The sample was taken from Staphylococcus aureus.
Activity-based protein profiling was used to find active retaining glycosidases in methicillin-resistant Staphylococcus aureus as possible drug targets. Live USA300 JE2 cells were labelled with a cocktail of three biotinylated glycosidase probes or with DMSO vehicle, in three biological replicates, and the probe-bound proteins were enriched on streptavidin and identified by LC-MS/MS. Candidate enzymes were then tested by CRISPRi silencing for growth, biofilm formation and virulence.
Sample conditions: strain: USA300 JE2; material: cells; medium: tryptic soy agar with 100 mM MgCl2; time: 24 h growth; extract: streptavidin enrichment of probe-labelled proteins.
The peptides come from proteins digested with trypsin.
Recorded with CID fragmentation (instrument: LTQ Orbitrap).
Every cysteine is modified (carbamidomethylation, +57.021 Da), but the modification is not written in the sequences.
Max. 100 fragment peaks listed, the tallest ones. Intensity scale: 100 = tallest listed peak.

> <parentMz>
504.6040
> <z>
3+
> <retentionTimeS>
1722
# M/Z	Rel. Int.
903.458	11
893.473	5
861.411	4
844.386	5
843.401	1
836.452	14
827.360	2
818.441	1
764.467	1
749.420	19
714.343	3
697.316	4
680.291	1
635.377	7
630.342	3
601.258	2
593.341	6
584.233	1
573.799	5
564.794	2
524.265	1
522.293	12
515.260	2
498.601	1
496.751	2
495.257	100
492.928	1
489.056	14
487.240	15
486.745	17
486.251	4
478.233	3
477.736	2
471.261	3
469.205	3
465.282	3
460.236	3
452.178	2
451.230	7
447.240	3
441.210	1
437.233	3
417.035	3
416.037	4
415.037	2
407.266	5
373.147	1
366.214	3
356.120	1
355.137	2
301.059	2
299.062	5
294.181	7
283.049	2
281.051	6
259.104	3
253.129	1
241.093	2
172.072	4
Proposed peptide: RGDYLGGTVQVIPH - toss-up
Measured neutral mass: 1510.790 Da
Fragment ions:
253.129 y2
366.214 y3
451.230 b9-H2O++
460.236 b9++
465.282 y4
498.601 p-H2O+++
515.260 b10-H2O++
524.265 b10++
564.794 b11-H2O++
573.799 b11++
593.341 y5
630.342 b12++